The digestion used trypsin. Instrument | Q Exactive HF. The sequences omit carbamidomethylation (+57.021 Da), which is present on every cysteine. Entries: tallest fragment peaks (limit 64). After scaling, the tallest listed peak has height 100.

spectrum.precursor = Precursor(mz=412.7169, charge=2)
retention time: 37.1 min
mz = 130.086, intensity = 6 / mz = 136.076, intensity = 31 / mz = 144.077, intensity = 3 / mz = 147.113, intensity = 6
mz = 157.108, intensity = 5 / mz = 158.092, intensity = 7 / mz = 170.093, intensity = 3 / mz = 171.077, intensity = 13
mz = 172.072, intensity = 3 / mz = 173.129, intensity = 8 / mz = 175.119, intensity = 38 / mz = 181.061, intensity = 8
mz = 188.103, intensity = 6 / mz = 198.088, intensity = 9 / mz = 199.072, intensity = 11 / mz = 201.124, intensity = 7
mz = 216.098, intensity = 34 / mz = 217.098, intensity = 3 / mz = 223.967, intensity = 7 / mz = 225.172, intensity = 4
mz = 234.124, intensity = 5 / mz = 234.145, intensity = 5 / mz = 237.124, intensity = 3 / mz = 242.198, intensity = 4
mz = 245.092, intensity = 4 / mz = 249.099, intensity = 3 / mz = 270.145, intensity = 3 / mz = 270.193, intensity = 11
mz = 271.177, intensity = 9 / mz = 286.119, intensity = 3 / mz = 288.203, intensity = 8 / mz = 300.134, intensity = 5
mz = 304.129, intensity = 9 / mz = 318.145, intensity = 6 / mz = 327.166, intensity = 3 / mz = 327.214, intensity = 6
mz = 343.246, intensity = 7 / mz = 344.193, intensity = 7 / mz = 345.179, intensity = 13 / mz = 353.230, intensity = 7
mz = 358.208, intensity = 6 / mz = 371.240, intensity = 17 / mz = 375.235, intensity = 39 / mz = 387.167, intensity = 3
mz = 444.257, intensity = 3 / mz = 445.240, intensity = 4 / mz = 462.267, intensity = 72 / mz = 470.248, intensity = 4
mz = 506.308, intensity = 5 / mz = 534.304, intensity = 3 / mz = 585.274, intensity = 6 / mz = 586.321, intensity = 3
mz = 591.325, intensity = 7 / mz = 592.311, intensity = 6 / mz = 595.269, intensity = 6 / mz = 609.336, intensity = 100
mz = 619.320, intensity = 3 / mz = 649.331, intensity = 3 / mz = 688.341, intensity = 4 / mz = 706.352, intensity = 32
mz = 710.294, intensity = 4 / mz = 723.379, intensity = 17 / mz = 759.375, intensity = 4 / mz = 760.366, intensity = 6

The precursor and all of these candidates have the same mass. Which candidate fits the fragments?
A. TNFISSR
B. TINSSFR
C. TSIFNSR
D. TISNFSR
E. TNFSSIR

E. Number of matched b and y ions: 5 for A, 2 for B, 2 for C, 2 for D and 7 for E.

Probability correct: 99%
Explained peaks: 157.108 -> y1-18; 158.092 -> y1-17; 173.129 -> internal SI-28; 175.119 -> y1; 188.103 -> a2; 198.088 -> b2-18; 199.072 -> b2-17; 201.124 -> internal SI; 216.098 -> b2; 270.193 -> y2-18; 271.177 -> y2-17; 288.203 -> y2; 358.208 -> y3-17; 375.235 -> y3; 444.257 -> y4-18; 445.240 -> y4-17; 462.267 -> y4; 591.325 -> y5-18; 592.311 -> y5-17; 609.336 -> y5; 706.352 -> y6-17; 723.379 -> y6